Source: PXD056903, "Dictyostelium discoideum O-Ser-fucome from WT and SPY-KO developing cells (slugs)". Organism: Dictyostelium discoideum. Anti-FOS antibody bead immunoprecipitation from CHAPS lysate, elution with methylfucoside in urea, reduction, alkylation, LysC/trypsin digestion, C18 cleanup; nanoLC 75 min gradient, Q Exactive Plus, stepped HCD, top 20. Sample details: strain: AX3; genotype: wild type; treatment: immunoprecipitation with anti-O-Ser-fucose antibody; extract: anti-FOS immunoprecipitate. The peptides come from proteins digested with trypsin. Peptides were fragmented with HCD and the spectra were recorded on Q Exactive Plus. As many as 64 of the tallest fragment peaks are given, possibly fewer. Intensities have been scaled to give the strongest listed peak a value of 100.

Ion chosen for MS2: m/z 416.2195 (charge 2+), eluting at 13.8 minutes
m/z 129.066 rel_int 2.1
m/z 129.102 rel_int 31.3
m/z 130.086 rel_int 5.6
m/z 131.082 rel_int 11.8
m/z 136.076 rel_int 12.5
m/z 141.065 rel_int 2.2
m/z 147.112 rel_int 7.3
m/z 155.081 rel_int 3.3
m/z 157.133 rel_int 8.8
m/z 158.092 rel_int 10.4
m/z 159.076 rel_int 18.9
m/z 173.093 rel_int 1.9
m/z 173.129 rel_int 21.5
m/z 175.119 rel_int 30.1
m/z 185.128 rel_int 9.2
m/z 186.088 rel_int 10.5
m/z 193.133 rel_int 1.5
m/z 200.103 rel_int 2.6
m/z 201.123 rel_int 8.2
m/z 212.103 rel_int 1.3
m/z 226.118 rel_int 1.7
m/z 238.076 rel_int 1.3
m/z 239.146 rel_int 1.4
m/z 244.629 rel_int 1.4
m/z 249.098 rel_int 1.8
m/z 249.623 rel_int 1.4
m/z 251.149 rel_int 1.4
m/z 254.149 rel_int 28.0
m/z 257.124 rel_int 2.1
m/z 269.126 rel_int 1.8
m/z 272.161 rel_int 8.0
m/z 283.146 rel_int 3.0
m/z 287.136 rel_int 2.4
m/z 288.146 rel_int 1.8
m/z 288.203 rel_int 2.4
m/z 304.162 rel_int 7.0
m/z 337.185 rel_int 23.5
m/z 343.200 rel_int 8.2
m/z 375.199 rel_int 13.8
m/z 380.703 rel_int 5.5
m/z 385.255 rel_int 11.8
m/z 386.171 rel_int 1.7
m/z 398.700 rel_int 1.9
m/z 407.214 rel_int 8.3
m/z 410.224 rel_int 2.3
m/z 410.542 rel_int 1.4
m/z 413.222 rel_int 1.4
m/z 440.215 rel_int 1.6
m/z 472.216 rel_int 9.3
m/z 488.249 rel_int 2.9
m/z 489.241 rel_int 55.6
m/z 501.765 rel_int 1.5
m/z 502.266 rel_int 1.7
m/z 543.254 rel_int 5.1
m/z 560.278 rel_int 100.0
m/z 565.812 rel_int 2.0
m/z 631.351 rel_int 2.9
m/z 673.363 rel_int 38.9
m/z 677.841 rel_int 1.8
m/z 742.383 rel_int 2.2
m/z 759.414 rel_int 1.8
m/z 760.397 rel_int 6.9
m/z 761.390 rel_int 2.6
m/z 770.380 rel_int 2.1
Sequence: ASLANAER
Conf.: 0.99
Also possible: none found
Modifications: none | Calculated mass: 830.4246 Da | Error: -0.2 ppm | Matched intensity: 78% | Bonds covered: 7 of 7 | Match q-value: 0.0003 | Organism: Dictyostelium discoideum | Precursor neutral mass: 830.424 Da | Residues whose order the peaks leave open: none
Ion assignments:
m/z 129.066 rel_int 2.1 annotation ?
m/z 129.102 rel_int 31.3 annotation ?
m/z 130.086 rel_int 5.6 annotation ?
m/z 131.082 rel_int 11.8 annotation a2
m/z 136.076 rel_int 12.5 annotation ?
m/z 141.065 rel_int 2.2 annotation b2-H2O
m/z 147.112 rel_int 7.3 annotation ?
m/z 155.081 rel_int 3.3 annotation ?
m/z 157.133 rel_int 8.8 annotation int. LA-CO
m/z 158.092 rel_int 10.4 annotation y1-NH3
m/z 159.076 rel_int 18.9 annotation b2
m/z 173.093 rel_int 1.9 annotation ?
m/z 173.129 rel_int 21.5 annotation int. SL-CO
m/z 175.119 rel_int 30.1 annotation y1
m/z 185.128 rel_int 9.2 annotation int. LA
m/z 186.088 rel_int 10.5 annotation int. AN
m/z 193.133 rel_int 1.5 annotation ?
m/z 200.103 rel_int 2.6 annotation ?
m/z 201.123 rel_int 8.2 annotation int. SL
m/z 212.103 rel_int 1.3 annotation ?
m/z 226.118 rel_int 1.7 annotation ?
m/z 238.076 rel_int 1.3 annotation ?
m/z 239.146 rel_int 1.4 annotation ?
m/z 244.629 rel_int 1.4 annotation ?
m/z 249.098 rel_int 1.8 annotation ?
m/z 249.623 rel_int 1.4 annotation ?
m/z 251.149 rel_int 1.4 annotation ?
m/z 254.149 rel_int 28.0 annotation b3-H2O
m/z 257.124 rel_int 2.1 annotation int. ANA
m/z 269.126 rel_int 1.8 annotation ?
m/z 272.161 rel_int 8.0 annotation b3
m/z 283.146 rel_int 3.0 annotation ?
m/z 287.136 rel_int 2.4 annotation y2-NH3
m/z 288.146 rel_int 1.8 annotation ?
m/z 288.203 rel_int 2.4 annotation ?
m/z 304.162 rel_int 7.0 annotation y2
m/z 337.185 rel_int 23.5 annotation y6^2
m/z 343.200 rel_int 8.2 annotation b4
m/z 375.199 rel_int 13.8 annotation y3
m/z 380.703 rel_int 5.5 annotation y7^2
m/z 385.255 rel_int 11.8 annotation ?
m/z 386.171 rel_int 1.7 annotation ?
m/z 398.700 rel_int 1.9 annotation ?
m/z 407.214 rel_int 8.3 annotation prec-H2O^2
m/z 410.224 rel_int 2.3 annotation ?
m/z 410.542 rel_int 1.4 annotation ?
m/z 413.222 rel_int 1.4 annotation ?
m/z 440.215 rel_int 1.6 annotation b5-NH3
m/z 472.216 rel_int 9.3 annotation y4-NH3
m/z 488.249 rel_int 2.9 annotation ?
m/z 489.241 rel_int 55.6 annotation y4
m/z 501.765 rel_int 1.5 annotation ?
m/z 502.266 rel_int 1.7 annotation ?
m/z 543.254 rel_int 5.1 annotation y5-NH3
m/z 560.278 rel_int 100.0 annotation y5
m/z 565.812 rel_int 2.0 annotation ?
m/z 631.351 rel_int 2.9 annotation ?
m/z 673.363 rel_int 38.9 annotation y6
m/z 677.841 rel_int 1.8 annotation ?
m/z 742.383 rel_int 2.2 annotation y7-H2O
m/z 759.414 rel_int 1.8 annotation ?
m/z 760.397 rel_int 6.9 annotation y7
m/z 761.390 rel_int 2.6 annotation ?
m/z 770.380 rel_int 2.1 annotation ?